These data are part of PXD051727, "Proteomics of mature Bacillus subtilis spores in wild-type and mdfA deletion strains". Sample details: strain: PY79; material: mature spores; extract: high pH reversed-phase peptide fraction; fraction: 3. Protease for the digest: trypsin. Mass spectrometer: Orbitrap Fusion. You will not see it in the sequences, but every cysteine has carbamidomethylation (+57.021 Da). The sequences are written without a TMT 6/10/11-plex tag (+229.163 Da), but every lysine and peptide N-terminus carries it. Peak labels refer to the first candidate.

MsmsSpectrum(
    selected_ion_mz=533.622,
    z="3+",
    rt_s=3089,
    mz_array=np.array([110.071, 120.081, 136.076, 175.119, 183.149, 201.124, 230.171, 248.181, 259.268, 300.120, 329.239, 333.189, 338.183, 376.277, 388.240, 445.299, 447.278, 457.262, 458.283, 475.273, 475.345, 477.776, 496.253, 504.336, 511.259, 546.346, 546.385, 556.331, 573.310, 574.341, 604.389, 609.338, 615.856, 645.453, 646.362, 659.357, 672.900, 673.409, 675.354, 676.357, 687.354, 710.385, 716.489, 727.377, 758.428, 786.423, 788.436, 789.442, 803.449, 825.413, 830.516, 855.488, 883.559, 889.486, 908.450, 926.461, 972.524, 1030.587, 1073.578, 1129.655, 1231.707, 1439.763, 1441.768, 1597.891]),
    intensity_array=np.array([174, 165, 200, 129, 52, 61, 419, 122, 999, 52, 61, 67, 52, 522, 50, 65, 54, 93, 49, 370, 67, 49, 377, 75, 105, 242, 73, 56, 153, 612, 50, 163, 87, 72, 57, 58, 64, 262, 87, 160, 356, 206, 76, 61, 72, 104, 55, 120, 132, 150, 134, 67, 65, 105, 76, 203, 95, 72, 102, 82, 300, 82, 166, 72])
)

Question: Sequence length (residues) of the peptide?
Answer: 13 residues.

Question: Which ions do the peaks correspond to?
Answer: {"y1 +R": 175.119, "y3 +SA": 333.189, "y4 +Y": 496.253, "y5 +I": 609.338, "y6 +T": 710.385, "y7 +D": 825.413, "y8 +T": 926.461, "b2 +GT": 388.240, "b3 +S": 475.273, "b4 +V": 574.341, "b5 +V": 673.409, "b7 +TD": 889.486, "y8-H2O": 908.450, "b3-H2O": 457.262, "b4-H2O": 556.331, "b8-H2O": 972.524, "a3": 447.278, "a4": 546.346, "imm Y": 136.076, "whole tag": 230.171}

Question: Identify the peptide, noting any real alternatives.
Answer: GTSVVTDTIYSAR
Estimated probability: 0.90